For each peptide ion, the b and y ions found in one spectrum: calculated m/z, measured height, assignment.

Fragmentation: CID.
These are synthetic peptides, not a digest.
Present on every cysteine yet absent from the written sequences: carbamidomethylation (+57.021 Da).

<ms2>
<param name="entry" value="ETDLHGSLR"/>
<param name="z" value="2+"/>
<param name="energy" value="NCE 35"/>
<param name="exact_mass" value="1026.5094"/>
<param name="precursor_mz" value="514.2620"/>
<mzs>175.119 231.098 285.161 288.203 341.703 346.124 375.235 399.217 432.257 449.741 459.209 569.315 596.267 653.289 682.399 740.321 797.426 853.405</mzs>
<intensities>5.77 1.92 34.62 7.69 30.76 15.38 11.54 36.55 100.00 46.14 5.77 76.90 23.07 5.77 15.38 3.85 13.46 3.85</intensities>
<assignment>"y(1)+" "b(2)+" "y(5)++" "y(2)+" "y(6)++" "b(3)+" "y(3)+" "y(7)++" "y(4)+" "y(8)++" "b(4)+" "y(5)+" "b(5)+" "b(6)+" "y(6)+" "b(7)+" "y(7)+" "b(8)+"</assignment>
</ms2>

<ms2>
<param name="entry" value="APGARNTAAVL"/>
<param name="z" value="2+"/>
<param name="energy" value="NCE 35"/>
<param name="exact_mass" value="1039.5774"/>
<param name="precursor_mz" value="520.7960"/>
<mzs>226.119 231.170 302.207 334.677 370.196 405.714 436.751 453.257 455.249 485.277 567.300 668.347 739.385 744.436 810.422 872.495 909.490</mzs>
<intensities>1.19 16.66 2.38 4.76 33.33 90.48 1.19 4.76 100.00 10.71 4.76 5.95 22.62 1.19 73.83 4.76 13.10</intensities>
<assignment>"b(3)+" "y(2)+" "y(3)+" "b(7)++" "b(8)++" "b(9)++" "y(9)++" "b(5)+" "b(10)++" "y(10)++" "b(6)+" "b(7)+" "b(8)+" "y(7)+" "b(9)+" "y(9)+" "b(10)+"</assignment>
</ms2>

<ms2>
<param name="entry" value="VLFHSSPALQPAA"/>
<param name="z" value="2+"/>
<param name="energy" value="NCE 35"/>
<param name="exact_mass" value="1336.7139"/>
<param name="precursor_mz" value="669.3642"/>
<mzs>258.145 386.203 476.766 497.287 499.287 540.795 563.288 570.325 584.319 589.322 619.830 624.840 754.409 839.441 952.525 978.500 1080.584</mzs>
<intensities>34.01 12.00 2.00 1.00 2.00 7.00 1.00 2.00 2.00 7.00 1.00 35.01 1.00 5.00 33.01 1.00 100.00</intensities>
<assignment>"y(3)+" "y(4)+" "b(9)++" "b(4)+" "y(5)+" "b(10)++" "y(11)++" "y(6)+" "b(5)+" "b(11)++" "y(12)++" "b(12)++" "y(8)+" "b(8)+" "b(9)+" "y(10)+" "b(10)+"</assignment>
</ms2>

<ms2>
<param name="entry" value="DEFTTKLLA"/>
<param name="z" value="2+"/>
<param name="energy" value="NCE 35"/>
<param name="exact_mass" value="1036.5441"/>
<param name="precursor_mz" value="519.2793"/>
<mzs>203.139 245.077 323.710 392.145 397.245 418.213 444.318 474.755 493.193 545.366 594.241 646.413 722.336 793.482 835.420 948.504</mzs>
<intensities>6.00 18.01 1.00 8.00 5.00 3.00 6.00 100.00 8.00 8.00 3.00 15.00 6.00 22.00 25.00 12.00</intensities>
<assignment>"y(2)+" "b(2)+" "y(6)++" "b(3)+" "y(7)++" "b(7)++" "y(4)+" "b(8)++" "b(4)+" "y(5)+" "b(5)+" "y(6)+" "b(6)+" "y(7)+" "b(7)+" "b(8)+"</assignment>
</ms2>